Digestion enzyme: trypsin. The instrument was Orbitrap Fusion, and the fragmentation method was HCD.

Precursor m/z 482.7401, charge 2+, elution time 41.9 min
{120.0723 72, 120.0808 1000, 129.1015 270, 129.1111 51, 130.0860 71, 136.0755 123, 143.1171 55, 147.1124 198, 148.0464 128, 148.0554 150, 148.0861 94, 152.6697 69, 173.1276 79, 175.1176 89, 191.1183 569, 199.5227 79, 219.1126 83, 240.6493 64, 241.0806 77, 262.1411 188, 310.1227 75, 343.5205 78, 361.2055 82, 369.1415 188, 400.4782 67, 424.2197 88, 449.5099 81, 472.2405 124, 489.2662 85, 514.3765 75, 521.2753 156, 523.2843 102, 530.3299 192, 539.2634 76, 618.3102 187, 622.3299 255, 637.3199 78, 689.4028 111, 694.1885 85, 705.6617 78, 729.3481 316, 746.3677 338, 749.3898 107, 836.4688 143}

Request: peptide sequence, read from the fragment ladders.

For precursor m/z 482.7401 and charge 2+: neutral mass 963.466 Da.

y series read C-terminus first; origin at water plus a proton (19.018):
y1 147.1124: +128.0946 = K
y2 262.1411: +115.0287 = D
y3 361.2055: +99.0644 = V
y4 489.2662: +128.0607 = Q
y5 618.3102: +129.0440 = E
y6 746.3677: +128.0575 = Q
Interval from the last y ion to the full peptide (MH+): 218.11 = a gap consistent with A + F

Reading, N- to C-terminus: {218.11}QEQVDK (unresolved stretches are given as masses).

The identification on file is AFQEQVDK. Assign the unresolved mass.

- AF: calculated 218.106, observed 218.11
Peptide mass: 963.466 Da (calculated).

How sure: high, 99%
Peak labels:
y1 147.11
y2 262.14
y3 361.21
y4 489.27
y5 618.31
y6 746.37
b2 219.11
y1-H2O 129.10
y1-NH3 130.09
y4-NH3 472.24
y6-NH3 729.35
a2 191.12
immonium F 120.08